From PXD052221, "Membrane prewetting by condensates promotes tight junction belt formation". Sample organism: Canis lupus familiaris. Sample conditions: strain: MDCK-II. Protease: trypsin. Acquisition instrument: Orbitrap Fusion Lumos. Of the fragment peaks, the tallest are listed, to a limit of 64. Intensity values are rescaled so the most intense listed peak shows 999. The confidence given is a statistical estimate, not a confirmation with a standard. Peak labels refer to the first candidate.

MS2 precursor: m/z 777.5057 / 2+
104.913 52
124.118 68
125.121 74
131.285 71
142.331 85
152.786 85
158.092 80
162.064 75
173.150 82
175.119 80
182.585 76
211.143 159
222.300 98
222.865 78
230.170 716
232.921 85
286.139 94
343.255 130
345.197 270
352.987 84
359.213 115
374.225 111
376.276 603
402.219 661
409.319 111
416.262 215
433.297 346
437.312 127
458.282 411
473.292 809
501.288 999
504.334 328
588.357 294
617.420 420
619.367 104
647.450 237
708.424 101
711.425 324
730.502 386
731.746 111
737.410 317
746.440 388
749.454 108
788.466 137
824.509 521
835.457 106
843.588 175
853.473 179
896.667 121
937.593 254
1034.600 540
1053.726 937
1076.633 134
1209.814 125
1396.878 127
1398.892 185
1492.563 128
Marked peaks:
376.28 → y1 +K(+229.16)
433.30 → y2 +G
504.33 → y3 +A
617.42 → y4 +L
730.50 → y5 +I
843.59 → y6 +I
1053.73 → y8 +PL
1209.81 → y10 +GV
345.20 → b1 +(+229.16)-D
402.22 → b2 +G
501.29 → b3 +V
711.43 → b5 +PL
824.51 → b6 +I
937.59 → b7 +I
374.23 → a2
473.29 → a3
211.14 → int(PL)
437.31 → int(PLII)
230.17 → cleaved tag
Candidate peptides:
1. (+229.16)-DGVPLIILAGK(+229.16), probability 0.99
Elemental formula: C67[13C]8H130N14[15N]2O18; Theoretical neutral mass: 1552.9958 Da; Cleavages seen: 9 of 10; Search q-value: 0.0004; Protein match: Iron-responsive element-binding protein 2 (IREB2, A0A8C0MSG6); Order not shown by the fragments: P4-L5